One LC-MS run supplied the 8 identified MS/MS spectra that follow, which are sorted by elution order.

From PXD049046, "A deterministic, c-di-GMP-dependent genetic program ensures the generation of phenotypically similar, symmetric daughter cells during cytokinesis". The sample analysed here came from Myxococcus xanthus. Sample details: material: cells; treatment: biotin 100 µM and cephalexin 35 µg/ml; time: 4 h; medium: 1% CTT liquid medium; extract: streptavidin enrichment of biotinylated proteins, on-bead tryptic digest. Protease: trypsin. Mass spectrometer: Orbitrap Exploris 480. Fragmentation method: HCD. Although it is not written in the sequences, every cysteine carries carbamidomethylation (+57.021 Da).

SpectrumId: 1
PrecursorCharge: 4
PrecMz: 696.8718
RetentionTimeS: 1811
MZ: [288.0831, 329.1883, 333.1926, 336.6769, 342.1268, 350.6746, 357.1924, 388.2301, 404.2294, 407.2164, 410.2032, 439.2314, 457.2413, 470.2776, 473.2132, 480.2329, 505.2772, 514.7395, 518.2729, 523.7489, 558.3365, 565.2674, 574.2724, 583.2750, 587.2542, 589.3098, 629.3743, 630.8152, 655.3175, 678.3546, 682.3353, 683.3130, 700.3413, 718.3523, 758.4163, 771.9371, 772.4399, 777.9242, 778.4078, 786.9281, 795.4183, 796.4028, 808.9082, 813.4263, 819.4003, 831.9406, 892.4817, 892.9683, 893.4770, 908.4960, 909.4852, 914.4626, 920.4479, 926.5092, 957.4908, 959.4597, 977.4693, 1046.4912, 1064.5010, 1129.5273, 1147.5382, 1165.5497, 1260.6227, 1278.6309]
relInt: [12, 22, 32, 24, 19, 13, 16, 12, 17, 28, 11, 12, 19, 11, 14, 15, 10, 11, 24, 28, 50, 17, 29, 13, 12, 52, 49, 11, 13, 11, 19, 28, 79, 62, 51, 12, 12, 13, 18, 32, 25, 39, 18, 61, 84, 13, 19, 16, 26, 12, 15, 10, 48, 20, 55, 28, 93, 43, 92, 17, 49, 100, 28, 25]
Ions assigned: 388.2301 -> y3 +NVR, 558.3365 -> y5 +GL, 629.3743 -> y6 +A, 758.4163 -> y7 +E, 786.9281 -> b16^2, 892.9683 -> b18^2 +PD, 957.4908 -> b19^2 +E, 777.9242 -> b16-18^2, 893.4770 -> b18^2 iso1
First choice: AGEKNQGVIGLHPGTIPDEIEAGLNVR
Chance of being right: 90%
Not ruled out: none

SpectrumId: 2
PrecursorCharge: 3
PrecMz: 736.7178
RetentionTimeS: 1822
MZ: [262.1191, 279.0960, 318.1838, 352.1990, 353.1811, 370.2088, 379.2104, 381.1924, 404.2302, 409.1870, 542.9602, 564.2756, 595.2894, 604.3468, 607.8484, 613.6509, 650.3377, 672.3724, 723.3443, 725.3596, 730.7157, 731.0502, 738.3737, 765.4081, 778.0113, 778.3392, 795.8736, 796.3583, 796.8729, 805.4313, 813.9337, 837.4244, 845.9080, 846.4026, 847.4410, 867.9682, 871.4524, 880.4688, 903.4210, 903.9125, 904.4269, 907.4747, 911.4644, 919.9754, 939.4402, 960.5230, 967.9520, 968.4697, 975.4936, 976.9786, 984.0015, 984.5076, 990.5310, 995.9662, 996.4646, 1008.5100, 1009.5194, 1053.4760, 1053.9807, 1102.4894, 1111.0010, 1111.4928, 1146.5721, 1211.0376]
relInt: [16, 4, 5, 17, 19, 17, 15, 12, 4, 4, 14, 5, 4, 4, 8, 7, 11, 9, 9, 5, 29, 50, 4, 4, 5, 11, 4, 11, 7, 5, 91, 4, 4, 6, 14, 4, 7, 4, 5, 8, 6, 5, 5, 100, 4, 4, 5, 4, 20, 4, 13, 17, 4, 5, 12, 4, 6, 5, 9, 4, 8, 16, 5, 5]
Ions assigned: 607.8484 -> y11^2, 672.3724 -> y12^2 +E, 765.4081 -> y13^2 +W, 813.9337 -> y14^2 +P, 871.4524 -> y15^2 +D, 919.9754 -> y16^2 +P, 613.6509 -> y16^3, 984.0015 -> y17^2 +Q, 370.2088 -> b3 +QLQ, 847.4410 -> b14^2, 805.4313 -> y14-17^2, 911.4644 -> y16-17^2, 975.4936 -> y17-17^2, 352.1990 -> b3-18, 353.1811 -> b3-17, 564.2756 -> b5-18, 1008.5100 -> b18-18^2, 730.7157 -> prec-18^3, 731.0502 -> prec-17^3, 984.5076 -> y17^2 iso1
First choice: QLQPDPWETLSERLPVGSR
Chance of being right: 90%
Not ruled out: none
Probable co-eluting peptide: GFGFIAQDDGGADVFCHHTAIQTDGFR, charge 4, m/z 735.58; its peaks: 262.1191 -> b3, 379.2104 -> y3, 409.1870 -> b4, 723.3443 -> y6

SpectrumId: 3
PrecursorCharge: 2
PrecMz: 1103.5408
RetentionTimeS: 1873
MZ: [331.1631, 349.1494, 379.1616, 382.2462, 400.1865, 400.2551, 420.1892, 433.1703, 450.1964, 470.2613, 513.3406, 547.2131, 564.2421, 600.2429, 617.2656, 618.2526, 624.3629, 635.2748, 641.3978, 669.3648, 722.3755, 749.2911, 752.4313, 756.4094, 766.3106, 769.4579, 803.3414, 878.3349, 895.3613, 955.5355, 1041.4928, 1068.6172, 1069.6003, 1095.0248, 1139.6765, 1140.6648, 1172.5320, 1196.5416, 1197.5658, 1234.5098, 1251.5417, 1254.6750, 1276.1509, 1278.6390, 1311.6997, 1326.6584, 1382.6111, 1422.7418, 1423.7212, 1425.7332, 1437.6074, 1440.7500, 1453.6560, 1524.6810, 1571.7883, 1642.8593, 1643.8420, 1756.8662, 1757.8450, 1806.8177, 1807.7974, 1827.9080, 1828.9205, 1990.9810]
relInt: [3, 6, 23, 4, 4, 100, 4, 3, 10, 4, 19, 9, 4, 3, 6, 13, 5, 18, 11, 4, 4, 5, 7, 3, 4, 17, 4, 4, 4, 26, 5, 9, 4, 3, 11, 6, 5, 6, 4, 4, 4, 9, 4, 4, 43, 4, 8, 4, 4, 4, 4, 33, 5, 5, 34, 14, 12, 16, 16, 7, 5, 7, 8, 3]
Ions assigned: 400.2551 -> y4, 513.3406 -> y5 +L, 641.3978 -> y6 +Q, 769.4579 -> y7 +Q, 955.5355 -> y8 +W, 1068.6172 -> y9 +L, 1254.6750 -> y11 +DA, 1311.6997 -> y12 +G, 1440.7500 -> y13 +E, 1571.7883 -> y14 +M, 1756.8662 -> y16 +NA, 1827.9080 -> y17 +A, 1990.9810 -> y18 +Y, 379.1616 -> b3 +SQY, 450.1964 -> b4 +A, 564.2421 -> b5 +N, 635.2748 -> b6 +A, 766.3106 -> b7 +M, 895.3613 -> b8 +E, 1251.5417 -> b12, 1437.6074 -> b13 +W, 1806.8177 -> b16 +QQL, 382.2462 -> y4-18, 752.4313 -> y7-17, 1422.7418 -> y13-18, 1423.7212 -> y13-17, 433.1703 -> b4-17, 547.2131 -> b5-17, 617.2656 -> b6-18, 618.2526 -> b6-17, 749.2911 -> b7-17, 878.3349 -> b8-17, 1234.5098 -> b12-17, 1095.0248 -> prec-17^2, 349.1494 -> int YAN, 420.1892 -> int YANA, 1828.9205 -> y17 iso1
First choice: SQYANAMEGDALWQQLPVGK
Chance of being right: 90%
Not ruled out: none

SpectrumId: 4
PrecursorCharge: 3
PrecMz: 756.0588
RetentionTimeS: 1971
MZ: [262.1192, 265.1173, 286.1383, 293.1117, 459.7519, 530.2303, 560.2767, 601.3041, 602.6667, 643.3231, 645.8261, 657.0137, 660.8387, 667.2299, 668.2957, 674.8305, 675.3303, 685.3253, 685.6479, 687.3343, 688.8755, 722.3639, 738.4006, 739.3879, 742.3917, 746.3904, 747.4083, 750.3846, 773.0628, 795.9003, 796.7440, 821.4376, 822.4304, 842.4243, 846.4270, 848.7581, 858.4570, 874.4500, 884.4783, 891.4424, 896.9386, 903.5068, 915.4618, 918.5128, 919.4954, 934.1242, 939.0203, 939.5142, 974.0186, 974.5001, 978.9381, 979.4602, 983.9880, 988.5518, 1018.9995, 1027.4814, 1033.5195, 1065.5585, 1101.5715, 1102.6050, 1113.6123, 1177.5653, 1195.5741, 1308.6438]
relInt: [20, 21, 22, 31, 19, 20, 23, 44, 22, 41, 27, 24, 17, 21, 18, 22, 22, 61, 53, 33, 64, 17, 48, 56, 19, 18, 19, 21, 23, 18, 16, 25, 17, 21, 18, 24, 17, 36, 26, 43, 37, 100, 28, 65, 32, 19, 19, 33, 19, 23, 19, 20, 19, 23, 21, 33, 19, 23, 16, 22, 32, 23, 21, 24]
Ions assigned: 918.5128 -> y8, 459.7519 -> y8^2, 1065.5585 -> y9 +F, 1308.6438 -> y11 +QD, 915.4618 -> y16^2, 983.9880 -> y17^2 +H, 1033.5195 -> y18^2 +V, 821.4376 -> b8, 601.3041 -> b11^2 +HQD, 674.8305 -> b12^2 +F, 645.8261 -> y11-18^2, 842.4243 -> y15-17^2, 750.3846 -> prec-17^3, 675.3303 -> b12^2 iso1
First choice: TVVHEALAHQDFPFASLVER
Chance of being right: 90%
Not ruled out: none

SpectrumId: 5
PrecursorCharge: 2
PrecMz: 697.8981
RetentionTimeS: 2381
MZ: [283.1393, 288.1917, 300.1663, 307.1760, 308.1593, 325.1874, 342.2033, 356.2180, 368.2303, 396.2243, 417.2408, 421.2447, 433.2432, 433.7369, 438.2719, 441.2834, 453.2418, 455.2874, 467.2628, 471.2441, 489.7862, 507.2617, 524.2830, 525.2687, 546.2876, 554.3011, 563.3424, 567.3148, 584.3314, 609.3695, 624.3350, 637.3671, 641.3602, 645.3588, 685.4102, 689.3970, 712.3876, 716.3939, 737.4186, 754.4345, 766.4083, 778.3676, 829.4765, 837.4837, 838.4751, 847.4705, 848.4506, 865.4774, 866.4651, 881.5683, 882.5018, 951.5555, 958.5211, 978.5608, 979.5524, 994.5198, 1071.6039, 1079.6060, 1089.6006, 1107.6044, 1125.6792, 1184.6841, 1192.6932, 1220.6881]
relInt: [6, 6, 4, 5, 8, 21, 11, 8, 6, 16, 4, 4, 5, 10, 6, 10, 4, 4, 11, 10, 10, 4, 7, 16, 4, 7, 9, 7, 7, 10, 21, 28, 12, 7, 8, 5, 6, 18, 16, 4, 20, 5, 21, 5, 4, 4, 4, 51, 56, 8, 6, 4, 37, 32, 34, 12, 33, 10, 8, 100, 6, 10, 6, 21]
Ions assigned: 288.1917 -> y3 +LVG, 467.2628 -> b5, 524.2830 -> b6 +G, 637.3671 -> b7 +I, 766.4083 -> b8 +E, 865.4774 -> b9 +V, 978.5608 -> b10 +L, 1107.6044 -> b11 +E, 1220.6881 -> b12 +L, 847.4705 -> b9-18, 848.4506 -> b9-17, 1089.6006 -> b11-18, 609.3695 -> a7, 837.4837 -> a9, 1079.6060 -> a11, 1192.6932 -> a12, 283.1393 -> int PQG, 342.2033 -> int IEV, 356.2180 -> int LEL, 396.2243 -> int GLPQ, 455.2874 -> int IEVL, 471.2441 -> int EVLE, 525.2687 -> int PQGIE, 624.3350 -> int PQGIEV
First choice: AGLPQGIEVLELVG
Chance of being right: 99%
Not ruled out: none
Probable co-eluting peptide: NPLLEIAVELER, charge 2, m/z 698.40; its peaks: 325.1874 -> b3, 438.2719 -> b4, 546.2876 -> y4, 567.3148 -> b5, 645.3588 -> y5, 716.3939 -> y6, 829.4765 -> y7, 958.5211 -> y8, 979.5524 -> b9, 1071.6039 -> y9, 1184.6841 -> y10

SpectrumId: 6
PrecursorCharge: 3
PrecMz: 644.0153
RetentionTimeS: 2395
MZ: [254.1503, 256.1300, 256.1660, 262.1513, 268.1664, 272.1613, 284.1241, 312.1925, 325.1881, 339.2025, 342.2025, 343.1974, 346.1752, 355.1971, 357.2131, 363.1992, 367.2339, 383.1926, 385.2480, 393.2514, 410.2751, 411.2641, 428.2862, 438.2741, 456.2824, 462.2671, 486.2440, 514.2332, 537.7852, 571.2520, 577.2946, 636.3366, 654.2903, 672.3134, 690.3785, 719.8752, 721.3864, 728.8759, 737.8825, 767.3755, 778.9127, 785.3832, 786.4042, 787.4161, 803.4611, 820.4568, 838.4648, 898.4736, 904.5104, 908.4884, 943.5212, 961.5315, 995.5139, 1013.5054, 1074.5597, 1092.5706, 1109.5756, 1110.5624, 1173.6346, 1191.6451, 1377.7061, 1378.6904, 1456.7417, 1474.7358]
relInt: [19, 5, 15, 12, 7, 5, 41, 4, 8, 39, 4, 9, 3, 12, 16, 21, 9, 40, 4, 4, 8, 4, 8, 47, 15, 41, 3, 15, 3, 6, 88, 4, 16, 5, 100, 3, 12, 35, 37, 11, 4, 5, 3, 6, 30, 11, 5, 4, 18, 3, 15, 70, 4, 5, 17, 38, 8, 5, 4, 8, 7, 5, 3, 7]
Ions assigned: 262.1513 -> y2 +SR, 363.1992 -> y3 +T, 462.2671 -> y4 +V, 577.2946 -> y5 +D, 690.3785 -> y6 +L, 803.4611 -> y7 +L, 904.5104 -> y8 +T, 961.5315 -> y9 +G, 1092.5706 -> y10 +M, 1191.6451 -> y11 +V, 1377.7061 -> y13 +GE, 737.8825 -> y14^2 +P, 787.4161 -> y15^2 +V, 256.1660 -> b3 +ALA, 357.2131 -> b4 +T, 456.2824 -> b5 +V, 838.4648 -> b9, 346.1752 -> y3-17, 943.5212 -> y9-18, 1074.5597 -> y10-18, 537.7852 -> y10-18^2, 1173.6346 -> y11-18, 1456.7417 -> y14-18, 728.8759 -> y14-18^2, 339.2025 -> b4-18, 438.2741 -> b5-18, 721.3864 -> b8-18, 820.4568 -> b9-18, 1109.5756 -> b12-18, 428.2862 -> a5, 254.1503 -> int VPG, 272.1613 -> int ATV, 284.1241 -> int PGE, 342.2025 -> int LLD, 355.1971 -> int TVPG, 383.1926 -> int VPGE, 385.2480 -> int LATV, 514.2332 -> int PGEVM, 571.2520 -> int PGEVMG
First choice: ALATVPGEVMGTLLDVTSR
Chance of being right: 99%
Not ruled out: none

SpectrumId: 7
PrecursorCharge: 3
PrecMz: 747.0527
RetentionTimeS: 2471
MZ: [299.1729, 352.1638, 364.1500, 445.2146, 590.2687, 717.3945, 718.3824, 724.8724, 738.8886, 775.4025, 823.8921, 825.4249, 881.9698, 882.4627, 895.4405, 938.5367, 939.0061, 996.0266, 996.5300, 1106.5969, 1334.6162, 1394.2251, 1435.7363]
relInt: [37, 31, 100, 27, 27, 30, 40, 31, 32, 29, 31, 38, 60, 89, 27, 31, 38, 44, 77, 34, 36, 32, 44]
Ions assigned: 717.3945 -> y6, 1106.5969 -> y9 +EFL, 1435.7363 -> y12 +SEL, 718.3824 -> y12^2, 825.4249 -> y14^2 +DV, 881.9698 -> y15^2 +L, 996.0266 -> y17^2 +DI, 364.1500 -> b3 +TFD, 996.5300 -> y17^2 iso1
First choice: TFDILDVSELEFLDEAVRK
Chance of being right: 90%
Not ruled out: none

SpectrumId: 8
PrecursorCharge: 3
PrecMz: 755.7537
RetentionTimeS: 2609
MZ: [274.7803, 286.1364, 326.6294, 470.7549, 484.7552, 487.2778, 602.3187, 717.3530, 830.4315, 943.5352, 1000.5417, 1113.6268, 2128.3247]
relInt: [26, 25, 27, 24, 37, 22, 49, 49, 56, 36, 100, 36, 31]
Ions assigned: 602.3187 -> y6, 717.3530 -> y7 +D, 830.4315 -> y8 +I, 943.5352 -> y9 +L, 1000.5417 -> y10 +G, 1113.6268 -> y11 +L
First choice: QLEALGEQVALLGLIDGAALDR
Chance of being right: 90%
Not ruled out: none